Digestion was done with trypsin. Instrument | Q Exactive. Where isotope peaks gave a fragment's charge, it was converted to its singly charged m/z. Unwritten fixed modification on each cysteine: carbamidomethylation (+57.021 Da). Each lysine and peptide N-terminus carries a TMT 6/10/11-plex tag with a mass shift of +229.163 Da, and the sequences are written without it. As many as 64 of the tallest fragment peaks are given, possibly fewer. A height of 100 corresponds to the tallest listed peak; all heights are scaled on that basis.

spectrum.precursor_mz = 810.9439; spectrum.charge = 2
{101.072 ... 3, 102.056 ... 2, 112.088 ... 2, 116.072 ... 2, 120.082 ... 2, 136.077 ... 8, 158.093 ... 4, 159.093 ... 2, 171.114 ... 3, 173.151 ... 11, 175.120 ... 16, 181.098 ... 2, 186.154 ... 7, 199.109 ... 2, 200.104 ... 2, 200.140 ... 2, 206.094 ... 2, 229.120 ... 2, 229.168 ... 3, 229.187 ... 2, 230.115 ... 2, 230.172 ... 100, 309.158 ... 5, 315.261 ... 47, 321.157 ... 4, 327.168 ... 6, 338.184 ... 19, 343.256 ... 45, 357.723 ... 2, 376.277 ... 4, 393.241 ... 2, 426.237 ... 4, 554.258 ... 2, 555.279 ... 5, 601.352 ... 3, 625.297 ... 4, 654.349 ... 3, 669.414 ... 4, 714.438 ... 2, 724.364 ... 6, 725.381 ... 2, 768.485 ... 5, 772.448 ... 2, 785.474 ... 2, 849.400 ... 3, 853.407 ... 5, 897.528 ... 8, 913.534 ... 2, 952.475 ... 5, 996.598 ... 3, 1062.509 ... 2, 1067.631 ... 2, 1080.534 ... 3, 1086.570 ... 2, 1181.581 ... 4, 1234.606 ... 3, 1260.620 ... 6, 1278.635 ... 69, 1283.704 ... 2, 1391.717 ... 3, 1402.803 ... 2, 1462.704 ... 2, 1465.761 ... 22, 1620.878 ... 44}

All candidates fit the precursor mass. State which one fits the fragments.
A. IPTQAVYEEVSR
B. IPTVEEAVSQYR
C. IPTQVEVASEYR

Candidate C, IPTQVEVASEYR.

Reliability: secure
Ion assignments:
y1	175.120
y2	338.184
y4	554.258
y5	625.297
y6	724.364
y7	853.407
y8	952.475
y9	1080.534
y10	1181.581
y11	1278.635
b1	343.256
b4	669.414
b5	768.485
b6	897.528
b7	996.598
b8	1067.631
b10	1283.704
y1-NH3	158.093
y2-NH3	321.157
y11-H2O	1260.620
a1	315.261
p	1620.878
int. VA	171.114
int. PT-H2O	181.098
int. PT	199.109
int. VE	229.120
int. TQ	230.115
int. PTQ-H2O	309.158
int. PTQ	327.168
int. PTQV	426.237
int. PTQVE	555.279
int. PTQVEV	654.349
imm. Q	101.072
imm. E	102.056
imm. R-NH3	112.088
imm. Y	136.077
tag ion	230.172